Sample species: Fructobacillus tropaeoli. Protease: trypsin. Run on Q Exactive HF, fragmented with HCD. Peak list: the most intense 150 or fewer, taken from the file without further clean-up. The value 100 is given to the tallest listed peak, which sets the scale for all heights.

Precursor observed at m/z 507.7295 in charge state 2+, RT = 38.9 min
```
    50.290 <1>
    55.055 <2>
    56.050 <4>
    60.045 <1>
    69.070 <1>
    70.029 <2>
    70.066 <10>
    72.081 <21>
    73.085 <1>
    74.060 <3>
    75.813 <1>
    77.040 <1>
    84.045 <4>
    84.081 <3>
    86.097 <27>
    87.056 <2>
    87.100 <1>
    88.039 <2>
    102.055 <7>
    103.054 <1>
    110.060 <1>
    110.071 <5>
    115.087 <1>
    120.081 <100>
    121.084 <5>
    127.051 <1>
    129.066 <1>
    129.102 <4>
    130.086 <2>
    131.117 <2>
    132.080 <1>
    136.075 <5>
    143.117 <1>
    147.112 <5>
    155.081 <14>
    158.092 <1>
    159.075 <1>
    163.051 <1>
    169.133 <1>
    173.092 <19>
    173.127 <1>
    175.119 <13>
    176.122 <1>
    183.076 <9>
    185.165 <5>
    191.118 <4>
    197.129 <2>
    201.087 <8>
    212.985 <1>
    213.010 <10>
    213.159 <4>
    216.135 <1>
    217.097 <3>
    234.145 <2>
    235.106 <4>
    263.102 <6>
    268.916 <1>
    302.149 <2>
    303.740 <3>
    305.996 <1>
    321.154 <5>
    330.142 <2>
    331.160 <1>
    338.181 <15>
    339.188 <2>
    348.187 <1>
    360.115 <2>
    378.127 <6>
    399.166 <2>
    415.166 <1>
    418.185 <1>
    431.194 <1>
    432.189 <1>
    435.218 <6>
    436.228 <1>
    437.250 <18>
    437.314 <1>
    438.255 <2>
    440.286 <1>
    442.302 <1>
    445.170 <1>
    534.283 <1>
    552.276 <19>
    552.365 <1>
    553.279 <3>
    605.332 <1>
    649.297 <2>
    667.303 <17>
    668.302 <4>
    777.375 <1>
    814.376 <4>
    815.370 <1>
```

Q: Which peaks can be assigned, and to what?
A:
* 72.08 = immonium V
* 73.09 = immonium V isotope
* 84.05 = immonium E-H2O
* 88.04 = immonium D
* 102.06 = a1
* 120.08 = immonium F
* 121.08 = immonium F isotope
* 136.08 = immonium Y
* 158.09 = y1-NH3
* 173.09 = a2
* 175.12 = y1
* 176.12 = y1 isotope
* 183.08 = b2-H2O
* 201.09 = b2
* 235.11 = int(FD-CO)
* 263.10 = int(FD)
* 321.15 = y2-NH3
* 330.14 = b3-H2O
* 338.18 = y2
* 339.19 = y2 isotope
* 378.13 = int(FDD)
* 437.25 = y3
* 438.26 = y3 isotope
* 445.17 = b4-H2O
* 552.28 = y4
* 553.28 = y4 isotope
* 649.30 = y5-H2O
* 667.30 = y5
* 668.30 = y5 isotope
* 814.38 = y6

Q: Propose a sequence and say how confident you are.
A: EAFDDVYR
Probability correct: 0.99
Probable second peptide in the scan: IVLNM(ox)GVGDAVSNSK/3 at m/z 507.26, with y1 147.11, b2 213.16, y2 234.15, y3 348.19, y4 435.22, b4 440.29, y5 534.28, y8 777.38